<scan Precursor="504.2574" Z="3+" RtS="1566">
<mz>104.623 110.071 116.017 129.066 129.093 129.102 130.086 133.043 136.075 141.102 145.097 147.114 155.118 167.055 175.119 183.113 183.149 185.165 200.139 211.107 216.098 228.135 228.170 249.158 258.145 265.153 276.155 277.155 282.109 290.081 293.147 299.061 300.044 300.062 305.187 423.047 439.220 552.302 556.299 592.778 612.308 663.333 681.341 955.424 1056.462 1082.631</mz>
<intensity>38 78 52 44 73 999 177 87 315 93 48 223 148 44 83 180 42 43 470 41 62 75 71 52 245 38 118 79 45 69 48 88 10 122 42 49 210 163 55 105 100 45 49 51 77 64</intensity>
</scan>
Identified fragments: 129.102 -> y1-H2O; 200.139 -> a2; 136.075 -> imm Y; 258.145 -> y2-H2O; 147.114 -> y1; 439.220 -> y3; 130.086 -> y1-NH3; 552.302 -> y4; 276.155 -> y2; 592.778 -> y9(2+); 133.043 -> imm C(cam); 277.155 -> int(LY); 1056.462 -> y8; 228.135 -> b2; 228.170 -> int(VK); 290.081 -> int(C(cam)E); 216.098 -> int(TN); 249.158 -> int(LY-CO); 955.424 -> y7; 681.341 -> y5; 663.333 -> y5-H2O; 211.107 -> b2-NH3
First choice: NLVKTNC(cam)ELYEK, probability 0.99
Theoretical neutral mass: 1509.7497 Da; Error: +0.4 ppm; Cleavages seen: 9 of 11; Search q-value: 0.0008; Protein match: Albumin (Alb, P02770); Location: 410-421; Residues the ladder does not order: N1-L2, N6-C7

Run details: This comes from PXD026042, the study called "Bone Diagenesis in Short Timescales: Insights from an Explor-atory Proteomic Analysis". The sample was sourced from Rattus rattus. Recorded for this sample: material: limb bone; extract: acid-insoluble guanidine hydrochloride extract. Proteolysis: trypsin. Spectra were acquired on Q Exactive HF.